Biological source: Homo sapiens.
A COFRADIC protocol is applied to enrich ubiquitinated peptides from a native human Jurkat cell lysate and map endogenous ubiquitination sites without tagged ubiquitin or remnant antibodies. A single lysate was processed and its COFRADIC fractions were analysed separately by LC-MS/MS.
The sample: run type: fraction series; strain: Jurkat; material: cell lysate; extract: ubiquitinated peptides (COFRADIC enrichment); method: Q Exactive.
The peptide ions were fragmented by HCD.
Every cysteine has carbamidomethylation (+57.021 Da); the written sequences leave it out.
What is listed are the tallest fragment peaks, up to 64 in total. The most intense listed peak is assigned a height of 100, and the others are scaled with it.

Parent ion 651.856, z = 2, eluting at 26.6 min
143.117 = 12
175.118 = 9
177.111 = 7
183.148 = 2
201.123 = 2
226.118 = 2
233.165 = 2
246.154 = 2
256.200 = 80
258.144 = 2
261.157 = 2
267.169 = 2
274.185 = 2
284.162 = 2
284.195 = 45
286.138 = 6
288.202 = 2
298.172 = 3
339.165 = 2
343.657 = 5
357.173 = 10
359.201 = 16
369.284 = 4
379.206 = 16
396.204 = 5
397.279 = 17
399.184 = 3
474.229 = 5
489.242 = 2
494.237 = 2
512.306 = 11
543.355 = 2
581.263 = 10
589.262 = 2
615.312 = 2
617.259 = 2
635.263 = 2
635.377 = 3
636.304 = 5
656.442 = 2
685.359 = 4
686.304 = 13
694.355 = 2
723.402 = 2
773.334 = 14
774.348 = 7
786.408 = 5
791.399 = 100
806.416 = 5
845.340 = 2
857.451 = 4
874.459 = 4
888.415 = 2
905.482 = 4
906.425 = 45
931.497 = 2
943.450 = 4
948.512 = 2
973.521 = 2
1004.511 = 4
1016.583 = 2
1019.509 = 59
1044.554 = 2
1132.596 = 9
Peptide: K(ac)LIDPISDFGR, 80% or (ac)-KLIDPISDFGR, 20%
Source protein: Phosphatidylinositol-3,5-bisphosphate 3-phosphatase MTMR8 (MTMR8, Q96EF0)
Measured neutral mass: 1301.697 Da
Annotation under the best match: 143.12 -> a1, 175.12 -> y1, 201.12 -> internal-IS, 256.20 -> a2, 267.17 -> b2-NH3, 284.20 -> b2, 298.17 -> internal-PIS, 339.17 -> y6-NH3++, 369.28 -> a3, 379.21 -> y3, 396.20 -> y7++, 397.28 -> b3, 494.24 -> y4, 512.31 -> b4, 581.26 -> y5, 694.36 -> y6, 791.40 -> y7, 888.42 -> y8-H2O, 906.43 -> y8, 1019.51 -> y9, 1132.60 -> y10